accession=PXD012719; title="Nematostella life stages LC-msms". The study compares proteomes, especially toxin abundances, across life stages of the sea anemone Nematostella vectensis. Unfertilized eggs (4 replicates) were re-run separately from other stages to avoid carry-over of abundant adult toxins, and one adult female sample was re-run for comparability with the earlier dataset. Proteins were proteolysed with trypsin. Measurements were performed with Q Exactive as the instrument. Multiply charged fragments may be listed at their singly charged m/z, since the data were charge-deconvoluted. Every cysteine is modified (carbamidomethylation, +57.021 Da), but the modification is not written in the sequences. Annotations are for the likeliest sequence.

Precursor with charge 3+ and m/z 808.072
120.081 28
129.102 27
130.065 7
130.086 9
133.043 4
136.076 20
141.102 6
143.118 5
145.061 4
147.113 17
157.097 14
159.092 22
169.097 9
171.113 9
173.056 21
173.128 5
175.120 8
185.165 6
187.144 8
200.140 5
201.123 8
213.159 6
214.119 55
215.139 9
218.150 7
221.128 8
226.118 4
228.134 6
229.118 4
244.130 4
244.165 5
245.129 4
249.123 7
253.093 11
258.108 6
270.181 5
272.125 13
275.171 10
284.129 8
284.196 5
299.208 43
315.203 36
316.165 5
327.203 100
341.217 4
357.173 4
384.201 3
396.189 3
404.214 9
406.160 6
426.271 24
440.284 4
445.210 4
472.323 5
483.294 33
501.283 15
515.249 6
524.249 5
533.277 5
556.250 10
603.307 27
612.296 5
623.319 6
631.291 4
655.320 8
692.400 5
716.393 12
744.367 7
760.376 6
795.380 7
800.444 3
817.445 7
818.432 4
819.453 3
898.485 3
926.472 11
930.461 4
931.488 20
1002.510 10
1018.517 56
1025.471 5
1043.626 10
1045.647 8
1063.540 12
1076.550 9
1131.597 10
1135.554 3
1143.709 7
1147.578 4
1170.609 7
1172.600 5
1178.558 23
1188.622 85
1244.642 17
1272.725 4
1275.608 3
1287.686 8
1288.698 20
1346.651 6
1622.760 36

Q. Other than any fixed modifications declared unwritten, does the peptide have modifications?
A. Yes: carbamylation on the N-terminus.

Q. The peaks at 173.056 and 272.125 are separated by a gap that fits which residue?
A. Peak-to-peak difference 99.069; matches valine (V), residue mass 99.068.

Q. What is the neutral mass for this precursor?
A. 2421.194 Da = 3 × (m/z − 1.00728).

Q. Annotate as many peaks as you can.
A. y1 +K = 147.11; y2 +A = 218.15; y3 +P = 315.20; y4 +W = 501.28; y6 +WI = 800.44; y8 +FE = 1076.55; y10 +PA = 1244.64; y17^2 = 1002.51; b1 +(carb)-E = 173.06; b2 +V = 272.13; b4 +FH = 556.25; b5 +V = 655.32; b8 +SAI = 926.47; b9 +H = 1063.54; b10 +D = 1178.56; b11 +P = 1275.61; b12 +A = 1346.65; b14 +FE = 1622.76; y1-H2O = 129.10; y1-NH3 = 130.09; y2-H2O = 200.14; y2-NH3 = 201.12; b7-H2O = 795.38; a1 = 145.06; a2 = 244.13; internal-PAF = 316.17; internal-VFH = 384.20; internal-PAFE = 445.21; internal-PAFEW = 631.29; internal-PAFEWI = 744.37; imm(F) = 120.08; imm(W) = 159.09

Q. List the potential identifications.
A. (carb)-EVFHVSAIHDPAFEWIWPAK [0.90]